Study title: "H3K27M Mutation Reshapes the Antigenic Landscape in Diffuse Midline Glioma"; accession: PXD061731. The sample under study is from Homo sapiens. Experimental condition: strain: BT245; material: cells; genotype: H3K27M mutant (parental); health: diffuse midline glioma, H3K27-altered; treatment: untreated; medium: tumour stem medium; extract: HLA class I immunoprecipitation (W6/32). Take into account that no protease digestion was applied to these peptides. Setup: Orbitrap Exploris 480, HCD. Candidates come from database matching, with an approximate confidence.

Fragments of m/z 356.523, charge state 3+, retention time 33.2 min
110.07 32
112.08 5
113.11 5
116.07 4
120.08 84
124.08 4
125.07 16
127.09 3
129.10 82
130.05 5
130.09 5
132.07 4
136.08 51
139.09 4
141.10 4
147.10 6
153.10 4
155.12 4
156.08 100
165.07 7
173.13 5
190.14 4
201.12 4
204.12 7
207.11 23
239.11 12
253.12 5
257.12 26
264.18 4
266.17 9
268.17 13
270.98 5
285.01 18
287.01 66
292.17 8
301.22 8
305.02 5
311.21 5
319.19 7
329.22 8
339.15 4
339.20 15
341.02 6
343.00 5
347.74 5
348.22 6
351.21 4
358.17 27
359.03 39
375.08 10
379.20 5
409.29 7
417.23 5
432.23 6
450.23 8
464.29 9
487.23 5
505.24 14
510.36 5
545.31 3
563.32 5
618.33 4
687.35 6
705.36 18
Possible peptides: {"AYKSLFTTH": "99%"}
PTMs: none; Monoisotopic mass: 1066.5447 Da; Intensity explained: 51%; Protein: Replication termination factor 2 (RTF2, Q9BY42); Species: Homo sapiens; Residues whose order the peaks leave open: A1-Y2
Matched peaks:
110.07 32 imm. H
112.08 5 unknown
113.11 5 unknown
116.07 4 unknown
120.08 84 imm. F
124.08 4 unknown
125.07 16 unknown
127.09 3 unknown
129.10 82 unknown
130.05 5 unknown
130.09 5 unknown
132.07 4 unknown
136.08 51 imm. Y
139.09 4 unknown
141.10 4 unknown
147.10 6 unknown
153.10 4 unknown
155.12 4 unknown
156.08 100 y1
165.07 7 unknown
173.13 5 internal SL-CO
190.14 4 unknown
201.12 4 internal SL
204.12 7 unknown
207.11 23 a2
239.11 12 y2-H2O
253.12 5 y4++
257.12 26 y2
264.18 4 unknown
266.17 9 unknown
268.17 13 unknown
270.98 5 unknown
285.01 18 unknown
287.01 66 unknown
292.17 8 internal YK
301.22 8 unknown
305.02 5 unknown
311.21 5 unknown
319.19 7 unknown
329.22 8 unknown
339.15 4 unknown
339.20 15 unknown
341.02 6 unknown
343.00 5 unknown
347.74 5 unknown
348.22 6 unknown
351.21 4 unknown
358.17 27 y3
359.03 39 unknown
375.08 10 unknown
379.20 5 internal YKS
409.29 7 unknown
417.23 5 y7++
432.23 6 b4-H2O
450.23 8 b4
464.29 9 unknown
487.23 5 y4-H2O
505.24 14 y4
510.36 5 unknown
545.31 3 b5-H2O
563.32 5 b5
618.33 4 y5
687.35 6 y6-H2O
705.36 18 y6